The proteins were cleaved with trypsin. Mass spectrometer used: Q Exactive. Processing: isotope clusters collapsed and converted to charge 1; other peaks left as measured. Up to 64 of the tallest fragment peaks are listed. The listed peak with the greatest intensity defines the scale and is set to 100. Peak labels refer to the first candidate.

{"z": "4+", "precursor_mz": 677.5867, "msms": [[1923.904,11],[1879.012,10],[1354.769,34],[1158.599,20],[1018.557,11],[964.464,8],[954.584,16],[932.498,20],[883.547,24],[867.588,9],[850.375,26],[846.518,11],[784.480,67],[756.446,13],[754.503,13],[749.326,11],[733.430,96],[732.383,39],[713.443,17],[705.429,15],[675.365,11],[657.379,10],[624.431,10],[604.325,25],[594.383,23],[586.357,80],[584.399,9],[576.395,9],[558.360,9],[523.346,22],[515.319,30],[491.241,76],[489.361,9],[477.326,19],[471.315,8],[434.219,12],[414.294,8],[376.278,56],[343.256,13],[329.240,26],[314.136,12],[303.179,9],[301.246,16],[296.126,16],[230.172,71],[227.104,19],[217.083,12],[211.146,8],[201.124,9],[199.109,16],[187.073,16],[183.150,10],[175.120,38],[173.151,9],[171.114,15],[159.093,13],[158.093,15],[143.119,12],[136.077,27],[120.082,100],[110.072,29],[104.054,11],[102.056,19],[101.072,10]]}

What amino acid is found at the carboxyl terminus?
Arginine, written R.

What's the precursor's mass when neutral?
Using (m/z − 1.00728) × 4, the mass is 2706.318 Da.

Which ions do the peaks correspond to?
102.056: immonium E; 104.054: immonium M; 120.082: immonium F; 143.119: int LG-CO; 158.093: y1-NH3; 159.093: immonium W; 171.114: int LG; 175.120: y1; 187.073: int GE; 199.109: int EP-CO; 201.124: int SL; 217.083: int TD; 227.104: int EP; 230.172: whole tag; 296.126: int PES-H2O; 301.246: a1; 303.179: y3; 314.136: int PES; 329.240: b1; 434.219: y4; 491.241: y5; 515.319: b2; 558.360: a3; 586.357: b3; 604.325: y6; 675.365: y7; 705.429: a4; 732.383: y8; 733.430: b4; 846.518: b5; 932.498: y10; 1018.557: b7; 1158.599: y12

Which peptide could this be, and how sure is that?
(tmt)-VWAFLGDGETDEPESLGAIGMAGR
Estimated probability: 0.99
Alternative assignments: nothing close

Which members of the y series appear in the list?
y1, y3, y4, y5, y6, y7, y8, y10 and y12.

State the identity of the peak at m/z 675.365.
The signal at m/z 675.365 corresponds to y7, namely the last 7 residues (AIGMAGR), charge 1+.

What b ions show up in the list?
b1, b2, b3, b4, b5 and b7.